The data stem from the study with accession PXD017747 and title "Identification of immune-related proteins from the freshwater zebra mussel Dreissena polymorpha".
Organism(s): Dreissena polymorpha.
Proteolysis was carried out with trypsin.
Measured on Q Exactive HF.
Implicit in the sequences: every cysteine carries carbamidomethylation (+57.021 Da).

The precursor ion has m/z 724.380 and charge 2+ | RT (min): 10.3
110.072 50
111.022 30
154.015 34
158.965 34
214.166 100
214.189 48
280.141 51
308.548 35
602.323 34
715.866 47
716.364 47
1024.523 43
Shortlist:
#1 AAHQGPAGRPSSVGR - 60%
Observed mass: 1446.745 Da
Marked peaks:
ion	m/z
imm H	110.072
b_3+	280.141
y_6+	602.323
prec-NH3++	715.866
prec-NH3++ isotope	716.364